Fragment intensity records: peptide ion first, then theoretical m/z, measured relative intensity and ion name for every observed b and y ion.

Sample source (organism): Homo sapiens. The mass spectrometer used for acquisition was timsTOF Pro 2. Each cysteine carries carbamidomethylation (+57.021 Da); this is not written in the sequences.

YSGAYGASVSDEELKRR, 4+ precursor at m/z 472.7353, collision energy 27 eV
m/z 308.124, I 10, ion b3
m/z 331.220, I 12, ion y2
m/z 351.224, I 19, ion y5^2
m/z 379.161, I 6, ion b4
m/z 415.746, I 34, ion y6^2
m/z 459.315, I 11, ion y3
m/z 473.259, I 20, ion y7^2
m/z 516.775, I 93, ion y8^2
m/z 542.225, I 15, ion b5
m/z 566.309, I 35, ion y9^2
m/z 572.399, I 7, ion y4
m/z 599.246, I 5, ion b6
m/z 609.826, I 100, ion y10^2
m/z 645.344, I 18, ion y11^2
m/z 670.283, I 9, ion b7
m/z 673.855, I 41, ion y12^2
m/z 755.386, I 17, ion y13^2
m/z 757.315, I 6, ion b8
m/z 943.416, I 2, ion b10
m/z 945.511, I 11, ion y7
m/z 1032.543, I 13, ion y8

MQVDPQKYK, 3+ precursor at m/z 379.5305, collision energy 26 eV
m/z 260.106, I 26, ion b2
m/z 310.176, I 46, ion y2
m/z 332.195, I 27, ion y5^2
m/z 359.175, I 17, ion b3
m/z 438.271, I 100, ion y3
m/z 439.243, I 16, ion y7^2
m/z 474.202, I 15, ion b4
m/z 566.330, I 22, ion y4
m/z 663.382, I 58, ion y5
m/z 778.409, I 35, ion y6
m/z 877.478, I 12, ion y7

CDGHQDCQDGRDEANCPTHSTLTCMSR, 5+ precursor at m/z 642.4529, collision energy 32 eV
m/z 276.065, I 34, ion b2
m/z 357.119, I 36, ion b6^2
m/z 393.191, I 40, ion y3
m/z 470.145, I 100, ion b4
m/z 546.750, I 31, ion y9^2
m/z 553.222, I 91, ion y4
m/z 597.274, I 12, ion y10^2
m/z 598.204, I 75, ion b5
m/z 645.800, I 60, ion y11^2
m/z 654.270, I 81, ion y5
m/z 713.231, I 49, ion b6
m/z 767.354, I 63, ion y6
m/z 782.837, I 41, ion y13^2
m/z 822.792, I 6, ion b14^2
m/z 868.402, I 69, ion y7
m/z 873.261, I 29, ion b7
m/z 879.813, I 16, ion b15^2
m/z 955.434, I 59, ion y8
m/z 1008.355, I 50, ion b17^2
m/z 1116.347, I 13, ion b9
m/z 1173.368, I 24, ion b10
m/z 1193.540, I 27, ion y10
m/z 1290.593, I 41, ion y11

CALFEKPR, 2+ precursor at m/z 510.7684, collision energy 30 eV
m/z 232.075, I 16, ion b2
m/z 272.172, I 22, ion y2
m/z 345.159, I 38, ion b3
m/z 400.267, I 26, ion y3
m/z 529.309, I 40, ion y4
m/z 676.378, I 49, ion y5
m/z 789.462, I 100, ion y6
m/z 860.499, I 39, ion y7

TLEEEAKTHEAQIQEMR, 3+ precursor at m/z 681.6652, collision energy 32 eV
m/z 306.159, I 56, ion y2
m/z 435.202, I 68, ion y3
m/z 520.256, I 100, ion b9^2
m/z 563.261, I 14, ion y4
m/z 571.275, I 57, ion y9^2
m/z 584.778, I 51, ion b10^2
m/z 673.304, I 50, ion b6
m/z 676.345, I 24, ion y5
m/z 684.326, I 50, ion b12^2
m/z 721.364, I 47, ion y12^2
m/z 785.886, I 34, ion y13^2
m/z 804.403, I 23, ion y6
m/z 850.407, I 47, ion y14^2
m/z 875.440, I 32, ion y7
m/z 914.928, I 90, ion y15^2
m/z 1141.542, I 32, ion y9

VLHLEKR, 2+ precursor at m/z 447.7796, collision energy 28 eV
m/z 303.214, I 28, ion y2
m/z 350.219, I 46, ion b3
m/z 432.257, I 57, ion y3
m/z 463.303, I 5, ion b4
m/z 545.341, I 88, ion y4
m/z 682.399, I 100, ion y5
m/z 795.484, I 13, ion y6

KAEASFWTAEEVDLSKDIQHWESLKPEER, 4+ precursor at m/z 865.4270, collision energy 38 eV
m/z 304.162, I 41, ion y2
m/z 400.219, I 25, ion b4
m/z 461.227, I 100, ion b8^2
m/z 487.251, I 29, ion b5
m/z 494.259, I 35, ion y8^2
m/z 530.257, I 10, ion y4
m/z 561.267, I 53, ion b10^2
m/z 587.299, I 62, ion y9^2
m/z 625.788, I 32, ion b11^2
m/z 634.320, I 41, ion b6
m/z 655.828, I 44, ion y10^2
m/z 658.352, I 56, ion y5
m/z 719.857, I 31, ion y11^2
m/z 732.836, I 22, ion b13^2
m/z 771.436, I 23, ion y6
m/z 776.399, I 29, ion y12^2
m/z 820.399, I 42, ion b7
m/z 833.913, I 19, ion y13^2
m/z 858.468, I 75, ion y7
m/z 897.960, I 32, ion y14^2
m/z 921.446, I 26, ion b8
m/z 941.476, I 35, ion y15^2
m/z 954.455, I 22, ion b17^2
m/z 987.511, I 12, ion y8
m/z 992.484, I 23, ion b9
m/z 998.018, I 19, ion y16^2
m/z 1055.532, I 57, ion y17^2
m/z 1105.066, I 44, ion y18^2
m/z 1121.526, I 10, ion b10
m/z 1143.556, I 4, ion b20^2
m/z 1169.587, I 21, ion y19^2
m/z 1173.590, I 9, ion y9
m/z 1234.109, I 50, ion y20^2
m/z 1250.569, I 17, ion b11
m/z 1269.627, I 25, ion y21^2
m/z 1310.649, I 12, ion y10
m/z 1320.151, I 75, ion y22^2
m/z 1349.637, I 24, ion b12
m/z 1413.191, I 28, ion y23^2
m/z 1464.664, I 13, ion b13
m/z 1664.780, I 32, ion b15